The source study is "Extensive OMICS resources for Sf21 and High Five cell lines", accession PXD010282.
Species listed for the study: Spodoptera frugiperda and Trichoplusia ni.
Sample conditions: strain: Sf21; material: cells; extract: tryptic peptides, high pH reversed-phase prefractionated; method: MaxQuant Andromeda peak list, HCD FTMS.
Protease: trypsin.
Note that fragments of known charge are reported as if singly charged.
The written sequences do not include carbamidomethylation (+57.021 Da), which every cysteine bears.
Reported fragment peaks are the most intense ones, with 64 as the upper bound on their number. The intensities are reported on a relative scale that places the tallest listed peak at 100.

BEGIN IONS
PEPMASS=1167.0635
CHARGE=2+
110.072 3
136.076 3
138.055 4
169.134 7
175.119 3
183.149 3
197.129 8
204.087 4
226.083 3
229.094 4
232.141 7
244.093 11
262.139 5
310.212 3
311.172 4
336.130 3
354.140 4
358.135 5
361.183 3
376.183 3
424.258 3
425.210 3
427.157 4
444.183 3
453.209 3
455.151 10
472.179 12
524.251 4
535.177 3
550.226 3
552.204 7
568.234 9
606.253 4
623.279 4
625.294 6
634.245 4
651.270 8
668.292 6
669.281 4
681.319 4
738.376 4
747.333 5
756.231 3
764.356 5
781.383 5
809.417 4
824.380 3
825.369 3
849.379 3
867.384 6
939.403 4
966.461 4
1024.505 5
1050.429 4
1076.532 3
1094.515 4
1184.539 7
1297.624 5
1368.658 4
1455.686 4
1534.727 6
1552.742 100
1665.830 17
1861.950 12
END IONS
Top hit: NENNPVLPSALCSQALTYEGR (0.99)
Modified residues: only the fixed ones; Chemical formula: C98H157N29O35S; Matched intensity: 71%; Bonds covered: 17 of 20; From protein: Uncharacterized protein LOC118266046 (LOC118266046, A0A9R0EHN7); Position in protein: 245-265; Protein's organism: Spodoptera frugiperda; Precursor neutral mass: 2332.112 Da; Order taken from the database: N1-E2, P5-V6, S13-Q14
Marked peaks: imm(Y) at 136.08; internal PV-28 at 169.13; y1 at 175.12; internal PV at 197.13; b2-18 at 226.08; internal NN at 229.09; y2 at 232.14; b2 at 244.09; internal PVL at 310.21; internal NPV at 311.17; b3 at 358.14; y3 at 361.18; internal NPVL at 424.26; a4 at 444.18; b4-17 at 455.15; b4 at 472.18; y4 at 524.25; b5-17 at 552.20; y5 at 625.29; b6-17 at 651.27; y6 at 738.38; b7-17 at 764.36; b7 at 781.38; y7 at 809.42; y9 at 1024.51; y10 at 1184.54; y11 at 1297.62; y12 at 1368.66; y13 at 1455.69; y14-18 at 1534.73; y14 at 1552.74; y15 at 1665.83; y17 at 1861.95